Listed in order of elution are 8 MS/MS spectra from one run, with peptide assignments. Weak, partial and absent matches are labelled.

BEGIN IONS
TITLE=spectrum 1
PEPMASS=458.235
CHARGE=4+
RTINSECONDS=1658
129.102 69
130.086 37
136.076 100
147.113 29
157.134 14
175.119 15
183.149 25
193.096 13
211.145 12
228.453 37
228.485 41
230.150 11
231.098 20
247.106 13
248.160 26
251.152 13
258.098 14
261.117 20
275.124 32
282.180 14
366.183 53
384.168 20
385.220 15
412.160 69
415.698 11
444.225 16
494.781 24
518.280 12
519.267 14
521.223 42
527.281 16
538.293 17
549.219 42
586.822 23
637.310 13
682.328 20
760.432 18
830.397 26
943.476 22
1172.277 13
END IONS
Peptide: (-17.03)-QTPVLYAMLDHSRSTK (confidence 60%)
Precursor neutral mass: 1828.911 Da
Fragment assignments: {"129.102": "y1-H2O", "130.086": "y1-NH3", "136.076": "imm(Y)", "147.113": "y1", "230.150": "y2-H2O", "248.160": "y2", "830.397": "y7"}

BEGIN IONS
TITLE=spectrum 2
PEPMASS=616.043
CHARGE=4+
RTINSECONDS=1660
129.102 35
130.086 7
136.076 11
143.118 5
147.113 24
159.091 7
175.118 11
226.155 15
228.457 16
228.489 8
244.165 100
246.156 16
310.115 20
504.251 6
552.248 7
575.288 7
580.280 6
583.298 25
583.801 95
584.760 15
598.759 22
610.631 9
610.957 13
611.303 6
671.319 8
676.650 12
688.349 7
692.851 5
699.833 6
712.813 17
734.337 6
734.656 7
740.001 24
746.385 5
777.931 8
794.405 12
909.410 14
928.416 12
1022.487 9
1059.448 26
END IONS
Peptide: VANDRDQEMHIDLENKHGDPK (confidence 90%)
Monoisotopic mass: 2460.1452 Da
Precursor neutral mass: 2460.143 Da
Fragment assignments: {"129.102": "y1-H2O", "130.086": "y1-NH3", "143.118": "a2", "147.113": "y1", "226.155": "y2-H2O", "244.165": "y2", "310.115": "internal HGD", "598.759": "b10(2+)", "692.851": "y12-H2O(2+)", "712.813": "b12(2+)", "740.001": "b19(3+)", "928.416": "b8", "1022.487": "y17-H2O(2+)", "1059.448": "b9"}

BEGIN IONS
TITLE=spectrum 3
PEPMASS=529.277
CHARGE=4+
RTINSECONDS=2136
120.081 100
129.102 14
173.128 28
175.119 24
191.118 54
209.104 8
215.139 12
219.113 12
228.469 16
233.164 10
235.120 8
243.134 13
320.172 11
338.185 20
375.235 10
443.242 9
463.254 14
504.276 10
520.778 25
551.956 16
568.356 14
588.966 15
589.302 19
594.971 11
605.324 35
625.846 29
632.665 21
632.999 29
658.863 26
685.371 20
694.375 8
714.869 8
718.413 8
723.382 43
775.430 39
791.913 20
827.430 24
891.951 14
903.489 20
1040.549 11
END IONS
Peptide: AFLEAHELEQHRVIHER (confidence 90%)
Monoisotopic mass: 2113.0817 Da
Precursor neutral mass: 2113.079 Da
Fragment assignments: {"120.081": "imm(F)", "175.119": "y1", "191.118": "a2", "209.104": "internal AH", "215.139": "internal LE-CO", "219.113": "b2", "243.134": "internal LE", "551.956": "y13(3+)", "594.971": "y14(3+)", "632.665": "y15(3+)", "632.999": "y15(3+) M+1", "658.863": "y10(2+)", "714.869": "y11-NH3(2+)", "723.382": "y11(2+)", "791.913": "y12(2+)", "827.430": "y13(2+)", "891.951": "y14(2+)"}
Probably co-isolated: SLHPIHQGITELSR/3 at m/z 529.96, with y3 375.235, y4 504.276, y5 605.324, y6 718.413, y7 775.430, y8 903.489, y9 1040.549

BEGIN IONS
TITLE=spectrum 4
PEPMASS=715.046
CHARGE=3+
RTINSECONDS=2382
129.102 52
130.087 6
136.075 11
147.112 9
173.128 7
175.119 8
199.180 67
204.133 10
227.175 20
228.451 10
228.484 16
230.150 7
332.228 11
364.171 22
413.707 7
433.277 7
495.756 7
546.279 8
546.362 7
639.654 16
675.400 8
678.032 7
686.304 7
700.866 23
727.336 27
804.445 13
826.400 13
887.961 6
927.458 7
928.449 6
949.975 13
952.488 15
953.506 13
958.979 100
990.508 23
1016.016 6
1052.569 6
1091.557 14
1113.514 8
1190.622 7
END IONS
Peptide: LLPERQTDVTGEEELTKGK (confidence 99%)
Monoisotopic mass: 2142.1168 Da
Precursor neutral mass: 2142.116 Da
Fragment assignments: {"129.102": "y1-H2O", "130.087": "y1-NH3", "147.112": "y1", "199.180": "a2", "204.133": "y2", "227.175": "b2", "230.150": "internal TK", "332.228": "y3", "433.277": "y4", "495.756": "y9(2+)", "546.279": "y10(2+)", "546.362": "y5", "639.654": "y17(3+)", "675.400": "y6", "727.336": "internal PERQTD", "804.445": "y7", "949.975": "y17-H2O(2+)", "953.506": "b8", "958.979": "y17(2+)", "990.508": "y9", "1052.569": "b9", "1091.557": "y10", "1190.622": "y11"}

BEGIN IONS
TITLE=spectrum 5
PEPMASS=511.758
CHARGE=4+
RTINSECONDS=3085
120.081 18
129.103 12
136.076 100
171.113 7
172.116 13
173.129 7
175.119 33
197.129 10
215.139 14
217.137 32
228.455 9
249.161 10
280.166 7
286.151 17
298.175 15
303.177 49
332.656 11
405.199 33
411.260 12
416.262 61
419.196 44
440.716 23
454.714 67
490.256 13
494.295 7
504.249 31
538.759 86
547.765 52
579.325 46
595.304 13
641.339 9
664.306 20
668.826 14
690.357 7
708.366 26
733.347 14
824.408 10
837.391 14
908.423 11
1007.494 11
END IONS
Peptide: LEERDGHAVSIEEYLQR (confidence 99%)
Monoisotopic mass: 2043.0021 Da
Precursor neutral mass: 2043.003 Da
Fragment assignments: {"136.076": "imm(Y)", "171.113": "internal AV", "175.119": "y1", "215.139": "a2", "286.151": "y2-NH3", "303.177": "y2", "416.262": "y3", "419.196": "b7(2+)", "454.714": "b8(2+)", "504.249": "b9(2+)", "538.759": "b10-H2O(2+)", "547.765": "b10(2+)", "579.325": "y4", "595.304": "b11-H2O(2+)", "668.826": "b12(2+)", "690.357": "y5-H2O", "708.366": "y5", "733.347": "b13(2+)", "837.391": "b7", "908.423": "b8", "1007.494": "b9"}

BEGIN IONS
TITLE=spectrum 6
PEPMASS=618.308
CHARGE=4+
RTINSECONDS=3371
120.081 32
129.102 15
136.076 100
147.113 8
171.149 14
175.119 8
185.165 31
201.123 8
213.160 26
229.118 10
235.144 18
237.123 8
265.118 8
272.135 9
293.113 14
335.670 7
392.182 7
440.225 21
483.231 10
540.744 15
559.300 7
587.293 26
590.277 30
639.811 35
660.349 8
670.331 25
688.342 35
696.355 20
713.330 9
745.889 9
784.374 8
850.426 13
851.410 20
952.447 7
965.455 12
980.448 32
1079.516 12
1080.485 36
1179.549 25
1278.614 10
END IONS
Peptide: RDPAFTYEVIVVDDGSKDQTSK (confidence 99%)
Monoisotopic mass: 2469.2023 Da
Precursor neutral mass: 2469.203 Da
Fragment assignments: {"120.081": "imm(F)", "129.102": "y1-H2O", "136.076": "imm(Y)", "147.113": "y1", "185.165": "internal VI-CO", "201.123": "internal EV-CO", "213.160": "internal VI", "229.118": "internal EV", "237.123": "internal TY-CO", "265.118": "internal TY", "272.135": "b2", "293.113": "internal YE", "335.670": "b6-H2O(2+)", "392.182": "internal YEV", "440.225": "b4", "483.231": "y9(2+)", "540.744": "y10(2+)", "559.300": "a5", "587.293": "b5", "590.277": "y11(2+)", "639.811": "y12(2+)", "660.349": "a6", "670.331": "b6-H2O", "688.342": "b6", "696.355": "y13(2+)", "745.889": "y14(2+)", "850.426": "y8", "851.410": "b7", "952.447": "a8", "965.455": "y9", "980.448": "b8", "1079.516": "b9", "1080.485": "y10", "1179.549": "y11", "1278.614": "y12"}

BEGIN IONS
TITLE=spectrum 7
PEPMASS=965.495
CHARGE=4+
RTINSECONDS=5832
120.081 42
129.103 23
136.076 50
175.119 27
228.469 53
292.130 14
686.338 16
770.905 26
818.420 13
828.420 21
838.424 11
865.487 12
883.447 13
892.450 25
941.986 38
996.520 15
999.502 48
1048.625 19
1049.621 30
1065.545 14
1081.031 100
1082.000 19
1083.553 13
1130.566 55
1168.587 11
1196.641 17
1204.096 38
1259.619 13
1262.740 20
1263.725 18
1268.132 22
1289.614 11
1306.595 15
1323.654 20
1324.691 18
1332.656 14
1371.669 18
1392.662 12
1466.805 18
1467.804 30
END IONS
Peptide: KLNGPNQLMSLQQFVYDVQDQLNPLASEEDLRR (confidence 90%)
Monoisotopic mass: 3857.9370 Da
Precursor neutral mass: 3857.951 Da
Fragment assignments: {"120.081": "imm(F)", "136.076": "imm(Y)", "175.119": "y1", "770.905": "y13(2+)", "828.420": "y14(2+)", "865.487": "b8", "883.447": "y15-H2O(2+)", "892.450": "y15(2+)", "941.986": "y16(2+)", "996.520": "b9", "999.502": "y17(2+)", "1065.545": "b10-H2O", "1081.031": "y18(2+)", "1083.553": "b10", "1130.566": "y19(2+)", "1168.587": "y30(3+)", "1196.641": "b11", "1204.096": "y20(2+)", "1259.619": "y21-NH3(2+)", "1268.132": "y21(2+)", "1323.654": "y22-NH3(2+)", "1324.691": "b12"}

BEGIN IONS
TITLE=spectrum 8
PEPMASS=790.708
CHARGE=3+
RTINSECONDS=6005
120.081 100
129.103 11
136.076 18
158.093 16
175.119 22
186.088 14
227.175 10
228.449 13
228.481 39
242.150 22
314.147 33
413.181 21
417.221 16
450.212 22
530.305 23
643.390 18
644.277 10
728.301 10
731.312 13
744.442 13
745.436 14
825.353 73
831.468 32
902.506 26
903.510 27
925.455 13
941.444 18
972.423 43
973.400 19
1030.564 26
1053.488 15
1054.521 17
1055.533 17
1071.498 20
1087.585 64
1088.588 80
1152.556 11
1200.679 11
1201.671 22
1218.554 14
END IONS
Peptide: IQYYQLDEVFVFPYDMGSR (confidence 99%)
Monoisotopic mass: 2369.1038 Da
Precursor neutral mass: 2369.102 Da
Fragment assignments: {"120.081": "imm(F)", "136.076": "imm(Y)", "158.093": "y1-NH3", "175.119": "y1", "242.150": "b2", "413.181": "y7(2+)", "450.212": "y4", "728.301": "y6", "825.353": "y7", "972.423": "y8", "1053.488": "b8", "1071.498": "y9", "1152.556": "b9", "1218.554": "y10"}
Probably co-isolated: NAQMAQSPILLLGGAASTLLQNR/3 at m/z 789.77, with b2 186.088, b3 314.147, y3 417.221, y4 530.305, y5 643.390, b6 644.277, b7 731.312, y7 831.468, y8 902.506, b9 941.444, y10 1030.564, y11 1087.585

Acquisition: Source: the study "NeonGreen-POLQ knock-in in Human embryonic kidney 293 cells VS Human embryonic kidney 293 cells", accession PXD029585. The sample was obtained from Homo sapiens. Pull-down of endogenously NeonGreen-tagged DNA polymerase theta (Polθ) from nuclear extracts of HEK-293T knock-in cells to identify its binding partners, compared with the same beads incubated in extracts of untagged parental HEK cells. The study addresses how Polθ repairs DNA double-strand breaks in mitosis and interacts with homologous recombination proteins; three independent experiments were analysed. Experimental condition: strain: HEK-293T; material: nuclear extract; extract: mNeonGreen-Trap immunoprecipitation. The proteins had been digested by trypsin. For these measurements the instrument was Orbitrap Exploris 480 and fragmentation was done by HCD.